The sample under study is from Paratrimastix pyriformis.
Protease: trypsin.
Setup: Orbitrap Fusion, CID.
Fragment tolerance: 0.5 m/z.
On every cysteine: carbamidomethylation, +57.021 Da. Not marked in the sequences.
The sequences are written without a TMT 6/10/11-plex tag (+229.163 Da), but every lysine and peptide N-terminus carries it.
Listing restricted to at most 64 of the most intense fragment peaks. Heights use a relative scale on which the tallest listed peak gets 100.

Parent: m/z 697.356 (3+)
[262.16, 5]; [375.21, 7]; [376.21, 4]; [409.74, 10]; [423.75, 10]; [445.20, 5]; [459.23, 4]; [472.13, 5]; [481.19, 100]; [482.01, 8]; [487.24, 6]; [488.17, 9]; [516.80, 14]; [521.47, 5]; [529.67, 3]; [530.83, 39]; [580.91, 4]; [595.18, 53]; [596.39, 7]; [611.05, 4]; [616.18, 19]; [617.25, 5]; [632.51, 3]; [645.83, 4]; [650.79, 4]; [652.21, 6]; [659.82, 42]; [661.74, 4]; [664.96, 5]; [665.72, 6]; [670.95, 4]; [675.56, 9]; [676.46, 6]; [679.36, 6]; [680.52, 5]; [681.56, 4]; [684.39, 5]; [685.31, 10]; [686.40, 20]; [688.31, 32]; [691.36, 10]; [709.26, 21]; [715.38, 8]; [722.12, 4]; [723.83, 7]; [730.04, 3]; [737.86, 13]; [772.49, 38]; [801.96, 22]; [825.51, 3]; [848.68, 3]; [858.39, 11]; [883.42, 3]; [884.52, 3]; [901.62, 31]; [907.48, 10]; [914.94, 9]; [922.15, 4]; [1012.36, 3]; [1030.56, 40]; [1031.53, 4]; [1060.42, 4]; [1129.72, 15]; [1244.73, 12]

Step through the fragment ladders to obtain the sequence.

The precursor m/z of 697.356 at charge 3+ translates to a neutral mass of 2089.046 Da.

y-ion series, C-terminus onward, starting at 19.018 (water plus a proton):
y2 262.16: +243.14 = possibly D + Q, or E + N, or G + W, or R + S (order not shown)
y3 375.21: +113.05 = L/I
y4 488.17: +112.96 = L/I
y5 616.18: +128.01 = Q
y6 715.38: +99.20 = V
y7 772.49: +57.11 = G
y8 901.62: +129.13 = E
y9 1030.56: +128.94 = E
y10 1129.72: +99.16 = V
y11 1244.73: +115.01 = D
Step from the last y ion to MH+: 845.32 = a gap, left open

Start at 1.007 (a proton) and follow the b series from the N-terminus:
b 652.21: +651.20 = a gap, left open
b 709.26: +57.05 = G
b 1060.42: +351.16 = a gap, left open

Given the precursor mass, the b ion at 709.26 and the y ion at 1244.73 break bonds that are 137.07 apart: H

Sequence with mass gaps: [651.20]GHDVEEGVQLL[243.14]. Mass does not tell L from I, so L stands for either.

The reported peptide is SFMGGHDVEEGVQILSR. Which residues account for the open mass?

Gap 651.20 -> [+229.1629]-SFMG (651.325)
Gap 243.14 -> SR (243.133)
The whole peptide comes to 2089.047 Da, against 2089.046 measured.

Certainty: 99%
Labelled peaks:
y2 262.16
y3 375.21
b6^2+ 423.75
b7^2+ 481.19
y4 488.17
b8^2+ 530.83
b3 or b9^2+ 595.18
y5 616.18
y5 M+1 617.25
b4 652.21
b10^2+ 659.82
b11^2+ 688.31
b5 709.26
y6 715.38
b12^2+ 737.86
y7 772.49
b13^2+ 801.96
b14^2+ 858.39
y8 901.62
b15^2+ 914.94
y9 1030.56
y9 M+1 1031.53
b8 1060.42
y10 1129.72
y11 1244.73